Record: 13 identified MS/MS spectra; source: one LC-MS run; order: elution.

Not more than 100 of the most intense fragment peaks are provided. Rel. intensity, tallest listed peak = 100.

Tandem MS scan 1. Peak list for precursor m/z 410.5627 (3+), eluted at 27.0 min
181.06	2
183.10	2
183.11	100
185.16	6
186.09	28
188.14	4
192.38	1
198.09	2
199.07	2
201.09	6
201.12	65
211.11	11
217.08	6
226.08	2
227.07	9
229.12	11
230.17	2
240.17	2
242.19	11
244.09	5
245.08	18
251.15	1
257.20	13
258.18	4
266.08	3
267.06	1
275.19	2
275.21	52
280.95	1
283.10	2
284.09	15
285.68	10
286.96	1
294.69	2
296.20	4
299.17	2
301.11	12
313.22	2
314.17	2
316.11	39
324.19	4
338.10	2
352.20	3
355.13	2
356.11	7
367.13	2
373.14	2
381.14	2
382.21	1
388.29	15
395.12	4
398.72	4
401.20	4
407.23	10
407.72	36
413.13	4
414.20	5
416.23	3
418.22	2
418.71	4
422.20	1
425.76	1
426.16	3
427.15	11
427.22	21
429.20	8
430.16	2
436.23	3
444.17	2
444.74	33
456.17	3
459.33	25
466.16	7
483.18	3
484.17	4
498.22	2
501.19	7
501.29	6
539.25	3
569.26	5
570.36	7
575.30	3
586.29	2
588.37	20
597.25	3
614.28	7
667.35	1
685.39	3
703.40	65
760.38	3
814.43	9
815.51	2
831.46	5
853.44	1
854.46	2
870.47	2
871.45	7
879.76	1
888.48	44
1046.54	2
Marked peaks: 275.21 y2 | 388.29 y3 | 459.33 y4 | 230.17 y4 2+ | 588.37 y5 | 294.69 y5 2+ | 703.40 y6 | 352.20 y6 2+ | 831.46 y7 | 416.23 y7 2+ | 888.48 y8 | 444.74 y8 2+ | 501.29 y9 2+ | 229.12 b2 | 257.20 y2-H2O | 258.18 y2-NH3 | 570.36 y5-H2O | 285.68 y5-H2O 2+ | 685.39 y6-H2O | 814.43 y7-NH3 | 407.23 y7-H2O 2+ | 407.72 y7-NH3 2+ | 870.47 y8-H2O | 871.45 y8-NH3 | 436.23 y8-NH3 2+ | 211.11 b2-H2O | 324.19 b3-H2O | 201.12 a2 | 186.09 int. GQ | 201.09 int. EA | 217.08 int. DE-CO | 227.07 int. DE-H2O | 242.19 int. IK | 244.09 int. QD | 245.08 int. DE | 299.17 int. IGQ | 301.11 int. GQD | 313.22 int. AIK | 314.17 int. EAI | 316.11 int. DEA | 355.13 int. QDE-H2O | 373.14 int. QDE | 414.20 int. IGQD | 429.20 int. DEAI | 430.16 int. GQDE | 444.17 int. QDEA
Suggested sequence: EVIGQDEAIKK
Posterior probability: 0.99
Bond coverage: 8 of 10
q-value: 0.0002
Protein: ATP-dependent Clp protease, ATP-binding subunit ClpC (clpC, Q8KFX9)
Order not fixed by the main ion series: E1-V2

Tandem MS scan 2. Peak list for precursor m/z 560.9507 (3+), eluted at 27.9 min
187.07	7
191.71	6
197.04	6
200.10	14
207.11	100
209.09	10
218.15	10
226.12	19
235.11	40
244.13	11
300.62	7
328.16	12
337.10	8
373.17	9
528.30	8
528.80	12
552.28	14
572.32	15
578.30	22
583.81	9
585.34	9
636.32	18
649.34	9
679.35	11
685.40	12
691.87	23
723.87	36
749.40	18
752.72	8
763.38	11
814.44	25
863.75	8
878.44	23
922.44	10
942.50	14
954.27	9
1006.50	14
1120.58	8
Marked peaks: 218.15 y2 | 578.30 y6 | 649.34 y7 | 763.38 y8 | 1006.50 y10 | 723.87 y14 2+ | 235.11 b2 | 552.28 b10 2+ | 585.34 y7-CH4SO | 942.50 y10-CH4SO | 679.35 y13-H2O 2+ | 691.87 y14-CH4SO 2+ | 207.11 a2 | 200.10 int. AQ | 244.13 int. KD | 328.16 int. AQQ
Suggested sequence: AYAQQIKDNAAAM(ox)AAK
Posterior probability: 0.90
Bond coverage: 6 of 15
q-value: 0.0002
Protein: Serine hydroxymethyltransferase (glyA, Q8KC36)
Order not fixed by the main ion series: A1-Y2, A3-I6, K7-D8, A11-A14, A15-K16

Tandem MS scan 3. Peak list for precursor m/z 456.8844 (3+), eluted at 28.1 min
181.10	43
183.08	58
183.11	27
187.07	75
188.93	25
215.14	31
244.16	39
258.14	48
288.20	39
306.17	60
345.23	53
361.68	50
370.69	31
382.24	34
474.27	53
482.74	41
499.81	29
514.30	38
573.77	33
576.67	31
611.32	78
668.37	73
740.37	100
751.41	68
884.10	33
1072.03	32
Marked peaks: 288.20 y2 | 345.23 y3 | 474.27 y4 | 611.32 y5 | 306.17 y5 2+ | 740.37 y6 | 370.69 y6 2+ | 361.68 y6-H2O 2+ | 482.74 y8-H2O 2+ | 183.08 b2-H2O | 187.07 int. GE
Suggested sequence: EAGEEIEHEGIR
Posterior probability: 0.90
Bond coverage: 5 of 11
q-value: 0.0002
Protein: tRNA modification GTPase MnmE (mnmE, Q8KAS1)
Order not fixed by the main ion series: E1-I6, I11-R12

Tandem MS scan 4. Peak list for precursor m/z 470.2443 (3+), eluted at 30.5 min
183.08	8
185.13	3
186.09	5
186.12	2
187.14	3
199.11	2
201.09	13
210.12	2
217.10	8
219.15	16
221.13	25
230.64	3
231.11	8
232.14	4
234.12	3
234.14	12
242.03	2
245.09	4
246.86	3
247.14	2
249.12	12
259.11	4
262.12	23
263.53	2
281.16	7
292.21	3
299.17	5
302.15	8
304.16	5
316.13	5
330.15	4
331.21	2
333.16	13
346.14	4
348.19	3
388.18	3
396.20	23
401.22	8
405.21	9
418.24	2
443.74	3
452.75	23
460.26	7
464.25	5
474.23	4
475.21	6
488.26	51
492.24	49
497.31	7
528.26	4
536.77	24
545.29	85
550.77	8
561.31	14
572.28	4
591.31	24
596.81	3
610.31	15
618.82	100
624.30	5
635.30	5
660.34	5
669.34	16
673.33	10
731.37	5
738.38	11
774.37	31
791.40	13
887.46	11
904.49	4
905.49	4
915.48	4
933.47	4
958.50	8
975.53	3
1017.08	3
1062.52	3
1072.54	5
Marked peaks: 304.16 y2 | 460.26 y3 | 230.64 y3 2+ | 791.40 y6 | 396.20 y6 2+ | 904.49 y7 | 452.75 y7 2+ | 975.53 y8 | 488.26 y8 2+ | 545.29 y9 2+ | 618.82 y10 2+ | 669.34 y11 2+ | 572.28 y4-NH3 | 673.33 y5-NH3 | 774.37 y6-NH3 | 887.46 y7-NH3 | 443.74 y7-H2O 2+ | 958.50 y8-NH3 | 1072.54 y9-NH3 | 536.77 y9-NH3 2+ | 610.31 y10-NH3 2+ | 660.34 y11-H2O 2+ | 302.15 b3-H2O | 185.13 int. AI | 186.09 int. NA | 221.13 int. TF-CO | 231.11 int. TF-H2O | 234.12 int. FN-CO | 249.12 int. TF | 262.12 int. FN | 299.17 int. NAI | 333.16 int. FNA | 905.49 y7 13C
Suggested sequence: ATFNAITTERER
Posterior probability: 0.99
Bond coverage: 8 of 11
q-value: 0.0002
Protein: magnesium chelatase (CT1955, H2VFJ5)
Order not fixed by the main ion series: T7-E9, E11-R12

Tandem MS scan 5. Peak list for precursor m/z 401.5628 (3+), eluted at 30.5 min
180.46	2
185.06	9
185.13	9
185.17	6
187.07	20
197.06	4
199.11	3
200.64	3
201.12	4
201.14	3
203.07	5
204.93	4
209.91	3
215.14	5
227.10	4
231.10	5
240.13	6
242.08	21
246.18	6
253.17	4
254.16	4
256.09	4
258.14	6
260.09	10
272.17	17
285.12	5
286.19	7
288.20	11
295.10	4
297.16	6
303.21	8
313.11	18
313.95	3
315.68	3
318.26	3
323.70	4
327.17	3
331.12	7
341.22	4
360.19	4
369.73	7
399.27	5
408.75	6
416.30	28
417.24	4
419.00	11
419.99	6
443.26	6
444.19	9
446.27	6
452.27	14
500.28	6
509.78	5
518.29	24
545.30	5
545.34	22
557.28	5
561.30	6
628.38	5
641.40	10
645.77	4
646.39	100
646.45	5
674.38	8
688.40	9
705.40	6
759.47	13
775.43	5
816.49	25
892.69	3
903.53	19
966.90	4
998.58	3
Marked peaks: 303.21 y2 | 416.30 y3 | 545.34 y4 | 646.39 y5 | 323.70 y5 2+ | 759.47 y6 | 816.49 y7 | 408.75 y7 2+ | 903.53 y8 | 452.27 y8 2+ | 509.78 y9 2+ | 545.30 y10 2+ | 185.13 b2 | 286.19 y2-NH3 | 399.27 y3-NH3 | 628.38 y5-H2O | 443.26 y8-H2O 2+ | 185.06 int. DS-H2O | 187.07 int. AD | 203.07 int. DS | 215.14 int. IT | 231.10 int. TE | 240.13 int. SGI-H2O | 242.08 int. DSG-H2O | 258.14 int. SGI | 260.09 int. DSG | 331.12 int. ADSG | 500.28 int. TELR
Suggested sequence: IADSGITELRK
Posterior probability: 0.99
Bond coverage: 9 of 10
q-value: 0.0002
Protein: Cell division protein FtsZ (ftsZ, Q8KGD8)
Order not fixed by the main ion series: R10-K11

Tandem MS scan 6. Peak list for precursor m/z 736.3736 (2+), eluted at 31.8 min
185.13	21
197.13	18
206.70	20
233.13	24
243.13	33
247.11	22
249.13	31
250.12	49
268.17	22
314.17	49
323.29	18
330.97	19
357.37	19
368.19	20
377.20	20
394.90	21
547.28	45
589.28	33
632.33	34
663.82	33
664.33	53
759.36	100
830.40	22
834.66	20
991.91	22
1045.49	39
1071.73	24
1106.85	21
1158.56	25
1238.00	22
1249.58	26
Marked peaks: 547.28 y5 | 759.36 y7 | 830.40 y8 | 1045.49 y10 | 243.13 b2 | 314.17 b3
Suggested sequence: IEALNTAPDATEAR
Posterior probability: 0.90
Bond coverage: 6 of 13
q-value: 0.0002
Protein: Holliday junction branch migration complex subunit RuvB (ruvB, Q8KC00)
Order not fixed by the main ion series: I1-E2, N5-T6, P8-D9, A10-R14

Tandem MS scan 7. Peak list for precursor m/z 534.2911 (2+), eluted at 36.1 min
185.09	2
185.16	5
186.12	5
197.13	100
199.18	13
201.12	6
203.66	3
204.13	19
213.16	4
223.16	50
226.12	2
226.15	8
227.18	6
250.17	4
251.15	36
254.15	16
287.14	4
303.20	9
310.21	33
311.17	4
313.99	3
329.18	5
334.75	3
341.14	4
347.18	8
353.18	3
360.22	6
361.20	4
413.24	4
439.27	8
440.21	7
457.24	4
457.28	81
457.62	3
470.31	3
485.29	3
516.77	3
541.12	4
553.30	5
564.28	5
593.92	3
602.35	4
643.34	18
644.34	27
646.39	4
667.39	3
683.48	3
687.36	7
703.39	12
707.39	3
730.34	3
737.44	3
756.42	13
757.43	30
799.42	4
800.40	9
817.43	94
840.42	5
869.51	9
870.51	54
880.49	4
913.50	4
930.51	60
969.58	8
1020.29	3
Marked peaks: 361.20 y2 | 602.35 y4 | 703.39 y5 | 817.43 y6 | 930.51 y7 | 251.15 b2 | 707.39 b6 | 799.42 y6-H2O | 800.40 y6-NH3 | 347.18 b3-H2O | 223.16 a2 | 311.17 int. LNT-H2O | 329.18 int. LNT | 457.24 int. LNTQ
Suggested sequence: HLNTQLWR
Posterior probability: 0.99
Bond coverage: 5 of 7
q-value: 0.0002
Protein: ATP synthase gamma chain (atpG, Q8KAW9)
Order not fixed by the main ion series: Q5-L6, W7-R8

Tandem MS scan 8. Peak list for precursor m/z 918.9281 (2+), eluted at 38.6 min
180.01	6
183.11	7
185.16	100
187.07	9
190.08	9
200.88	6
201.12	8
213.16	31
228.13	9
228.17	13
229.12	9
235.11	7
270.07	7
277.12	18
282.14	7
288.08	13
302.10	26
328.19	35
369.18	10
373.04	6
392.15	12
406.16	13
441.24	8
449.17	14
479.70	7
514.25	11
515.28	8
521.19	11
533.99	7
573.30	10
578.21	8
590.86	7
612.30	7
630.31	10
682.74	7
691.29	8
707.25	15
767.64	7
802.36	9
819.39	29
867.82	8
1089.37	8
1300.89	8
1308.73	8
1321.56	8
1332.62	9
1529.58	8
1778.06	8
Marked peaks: 190.08 y2 | 691.29 y7 | 819.39 y8 | 213.16 b2 | 328.19 b3 | 514.25 b5 | 288.08 y3-NH3 | 802.36 y8-NH3 | 185.16 a2 | 183.11 int. SI-H2O | 187.07 int. DA | 201.12 int. SI | 228.17 int. VK | 229.12 int. ID | 277.12 int. FE | 302.10 int. DAD | 392.15 int. DFE | 406.16 int. FEE | 449.17 int. DADF | 521.19 int. DFEE
Suggested sequence: VIDADFEEVKADSIDNG
Posterior probability: 0.90
Bond coverage: 6 of 16
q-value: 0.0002
Protein: DUF1232 domain-containing protein (CT2220, Q8KAE3)
Order not fixed by the main ion series: V1-I2, A4-D5, F6-V9, A11-D15, N16-G17

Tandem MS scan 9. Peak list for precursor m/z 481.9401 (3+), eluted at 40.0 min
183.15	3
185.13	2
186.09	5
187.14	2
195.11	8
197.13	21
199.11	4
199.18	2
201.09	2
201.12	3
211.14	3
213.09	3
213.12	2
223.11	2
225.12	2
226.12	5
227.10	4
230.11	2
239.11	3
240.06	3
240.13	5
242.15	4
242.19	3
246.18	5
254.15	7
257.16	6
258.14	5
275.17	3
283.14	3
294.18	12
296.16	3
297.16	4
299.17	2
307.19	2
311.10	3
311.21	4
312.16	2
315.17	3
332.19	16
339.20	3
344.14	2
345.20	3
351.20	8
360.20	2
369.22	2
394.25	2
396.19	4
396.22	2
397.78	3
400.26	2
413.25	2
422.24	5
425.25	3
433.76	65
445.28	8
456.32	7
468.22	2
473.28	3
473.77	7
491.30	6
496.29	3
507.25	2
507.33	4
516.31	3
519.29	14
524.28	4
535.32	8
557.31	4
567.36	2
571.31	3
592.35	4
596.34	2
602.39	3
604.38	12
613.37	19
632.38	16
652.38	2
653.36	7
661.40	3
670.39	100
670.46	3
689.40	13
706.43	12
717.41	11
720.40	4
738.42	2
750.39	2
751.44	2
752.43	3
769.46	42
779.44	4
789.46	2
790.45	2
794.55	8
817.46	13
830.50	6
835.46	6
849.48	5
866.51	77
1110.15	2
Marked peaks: 246.18 y2 | 602.39 y5 | 717.41 y6 | 830.50 y7 | 201.09 b2 | 557.31 y10-NH3 2+ | 613.37 y11-H2O 2+ | 296.16 b3-H2O
Suggested sequence: EALQTAIDDLKVK
Posterior probability: 0.90
Bond coverage: 5 of 12
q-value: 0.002
Protein: Protease IV (sppA, Q8KBY8)
Order not fixed by the main ion series: E1-A2, L3-A6, D9-K11, V12-K13

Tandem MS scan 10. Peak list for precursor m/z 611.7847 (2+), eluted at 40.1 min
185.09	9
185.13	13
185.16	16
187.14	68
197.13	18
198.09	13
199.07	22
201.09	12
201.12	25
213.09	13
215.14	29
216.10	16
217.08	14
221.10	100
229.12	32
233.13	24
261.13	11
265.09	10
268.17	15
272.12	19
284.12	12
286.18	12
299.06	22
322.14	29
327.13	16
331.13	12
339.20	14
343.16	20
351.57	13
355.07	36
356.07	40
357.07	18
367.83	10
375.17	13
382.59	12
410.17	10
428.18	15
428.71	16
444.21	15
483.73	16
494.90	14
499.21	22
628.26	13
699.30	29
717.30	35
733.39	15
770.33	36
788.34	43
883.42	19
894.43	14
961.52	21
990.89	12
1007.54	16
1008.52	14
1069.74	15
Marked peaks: 221.10 y2 | 322.14 y3 | 216.10 b3 | 717.30 b8 | 788.34 b9 | 198.09 b3-H2O | 327.13 b4-H2O | 428.18 b5-H2O | 499.21 b6-H2O | 628.26 b7-H2O | 699.30 b8-H2O | 770.33 b9-H2O | 883.42 b10-H2O | 268.17 int. AIT-H2O | 272.12 int. AEA | 286.18 int. AIT | 343.16 int. AEAA
Suggested sequence: GASETAEAAITAM
Posterior probability: 0.90
Bond coverage: 5 of 12
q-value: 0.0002
Protein: Sulfur oxidation protein SoxZ (soxZ, Q8KDM8)
Order not fixed by the main ion series: G1-S3, E4-A8, A12-M13

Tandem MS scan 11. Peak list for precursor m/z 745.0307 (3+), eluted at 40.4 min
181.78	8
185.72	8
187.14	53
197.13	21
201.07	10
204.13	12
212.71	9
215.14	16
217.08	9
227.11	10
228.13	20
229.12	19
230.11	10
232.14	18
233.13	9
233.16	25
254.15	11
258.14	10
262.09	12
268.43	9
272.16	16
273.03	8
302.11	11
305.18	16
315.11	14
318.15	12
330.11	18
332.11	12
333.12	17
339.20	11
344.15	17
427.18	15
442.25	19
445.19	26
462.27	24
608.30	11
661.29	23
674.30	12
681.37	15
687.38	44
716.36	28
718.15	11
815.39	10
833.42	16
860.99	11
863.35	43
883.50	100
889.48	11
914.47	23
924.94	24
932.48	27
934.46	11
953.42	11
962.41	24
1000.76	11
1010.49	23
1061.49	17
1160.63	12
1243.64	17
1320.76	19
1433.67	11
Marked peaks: 232.14 y2 | 661.29 y6 | 863.35 y8 | 962.41 y9 | 1061.49 y10 | 318.15 b3 | 716.36 b7 | 254.15 b3-CH4SO
Suggested sequence: LGM(ox)VVAEVQTQVVSDADQDGR
Posterior probability: 0.90
Bond coverage: 7 of 20
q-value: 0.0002
Protein: PASTA domain-containing protein (CT1205, Q8KD50)
Order not fixed by the main ion series: L1-M3, V4-E7, V8-Q11, S14-D15, A16-D19, G20-R21

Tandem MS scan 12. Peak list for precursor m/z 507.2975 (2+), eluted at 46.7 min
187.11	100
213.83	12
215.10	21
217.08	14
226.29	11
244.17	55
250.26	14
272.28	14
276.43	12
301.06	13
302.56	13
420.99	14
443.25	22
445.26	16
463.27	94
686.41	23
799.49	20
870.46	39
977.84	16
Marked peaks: 244.17 y2 | 686.41 y6 | 799.49 y7 | 215.10 b2 | 187.11 a2 | 217.08 int. ES | 443.25 int. LESL
Suggested sequence: DVLESLIPK
Posterior probability: 0.90
Bond coverage: 3 of 8
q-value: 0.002
Protein: Uncharacterized protein (CT0086, Q8KG82)
Order not fixed by the main ion series: D1-V2, E4-I7, P8-K9

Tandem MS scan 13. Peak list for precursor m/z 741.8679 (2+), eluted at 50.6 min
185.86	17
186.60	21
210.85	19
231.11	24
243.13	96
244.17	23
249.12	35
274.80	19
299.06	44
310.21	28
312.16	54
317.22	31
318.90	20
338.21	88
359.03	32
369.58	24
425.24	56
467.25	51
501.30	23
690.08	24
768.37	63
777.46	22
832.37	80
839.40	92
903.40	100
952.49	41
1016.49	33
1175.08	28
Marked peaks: 832.37 y8 | 903.40 y9 | 1016.49 y10 | 338.21 b3 | 467.25 b4 | 768.37 y8-CH4SO | 839.40 y9-CH4SO | 952.49 y10-CH4SO | 310.21 a3
Suggested sequence: (pyro)-QLLEIAGGM(ox)GFGYK
Posterior probability: 0.90
Bond coverage: 4 of 13
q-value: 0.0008
Protein: Sulfide-quinone reductase, putative (CT0876, Q8KE17)
Order not fixed by the main ion series: Q1-L3, G7-K14

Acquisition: Material from Chlorobaculum tepidum TLS was analysed. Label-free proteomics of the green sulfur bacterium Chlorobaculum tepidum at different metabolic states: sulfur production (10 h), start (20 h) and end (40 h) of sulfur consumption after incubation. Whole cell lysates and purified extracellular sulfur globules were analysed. Conditions of this sample: material: extracellular sulfur globules; time: 20 hours post incubation. Peptides were produced with trypsin as the protease. Which fragmentation method? HCD.